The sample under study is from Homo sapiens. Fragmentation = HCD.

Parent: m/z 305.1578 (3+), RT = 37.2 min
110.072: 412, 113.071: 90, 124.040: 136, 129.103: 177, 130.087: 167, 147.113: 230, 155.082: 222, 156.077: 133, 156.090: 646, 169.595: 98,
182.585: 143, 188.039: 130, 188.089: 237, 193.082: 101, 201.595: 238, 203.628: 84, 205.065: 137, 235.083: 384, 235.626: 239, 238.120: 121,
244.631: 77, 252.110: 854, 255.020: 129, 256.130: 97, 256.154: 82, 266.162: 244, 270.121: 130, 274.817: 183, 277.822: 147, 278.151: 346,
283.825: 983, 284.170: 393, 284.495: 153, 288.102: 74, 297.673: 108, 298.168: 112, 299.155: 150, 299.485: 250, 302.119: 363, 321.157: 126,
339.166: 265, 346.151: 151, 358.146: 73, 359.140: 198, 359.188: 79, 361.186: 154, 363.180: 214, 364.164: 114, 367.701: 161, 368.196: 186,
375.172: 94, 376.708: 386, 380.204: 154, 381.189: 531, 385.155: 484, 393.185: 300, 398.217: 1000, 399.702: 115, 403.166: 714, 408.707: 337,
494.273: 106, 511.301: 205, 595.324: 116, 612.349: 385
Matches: {"PGM[Oxidation]TLNHK": "almost certain"}
Modifications: oxidation on M3 | Elemental formula: C38H64N12O12S | Monoisotopic mass: 912.4487 Da | Precursor error: +3.1 ppm | Explained intensity: 63% | From protein: Tubby-related protein 3 (TULP3, O75386) | Measured neutral mass: 912.452 Da | Order not fixed by the main ion series: none
Assigned peaks:
110.072: 412 immonium H, 113.071: 90 unknown, 124.040: 136 unknown, 129.103: 177 y1-H2O, 130.087: 167 y1-NH3, 147.113: 230 y1, 155.082: 222 b2, 156.077: 133 unknown, 156.090: 646 unknown, 169.595: 98 unknown,
182.585: 143 unknown, 188.039: 130 unknown, 188.089: 237 unknown, 193.082: 101 unknown, 201.595: 238 unknown, 203.628: 84 unknown, 205.065: 137 internal GM[Oxidation], 235.083: 384 unknown, 235.626: 239 unknown, 238.120: 121 b3-CH4SO,
244.631: 77 unknown, 252.110: 854 internal NH, 255.020: 129 unknown, 256.130: 97 unknown, 256.154: 82 y4(2+), 266.162: 244 y2-H2O, 270.121: 130 unknown, 274.817: 183 unknown, 277.822: 147 unknown, 278.151: 346 unknown,
283.825: 983 precursor-CH4SO(3+), 284.170: 393 y2, 284.495: 153 unknown, 288.102: 74 unknown, 297.673: 108 y5-H2O(2+), 298.168: 112 y5-NH3(2+), 299.155: 150 precursor-H2O(3+), 299.485: 250 precursor-NH3(3+), 302.119: 363 b3, 321.157: 126 unknown,
339.166: 265 b4-CH4SO, 346.151: 151 unknown, 358.146: 73 unknown, 359.140: 198 unknown, 359.188: 79 unknown, 361.186: 154 unknown, 363.180: 214 unknown, 364.164: 114 unknown, 367.701: 161 unknown, 368.196: 186 unknown,
375.172: 94 b7-H2O(2+), 376.708: 386 y7-CH4SO(2+), 380.204: 154 y3-H2O, 381.189: 531 y3-NH3, 385.155: 484 b4-H2O, 393.185: 300 unknown, 398.217: 1000 y3, 399.702: 115 y7-H2O(2+), 403.166: 714 b4, 408.707: 337 y7(2+),
494.273: 106 y4-NH3, 511.301: 205 y4, 595.324: 116 y5-NH3, 612.349: 385 y5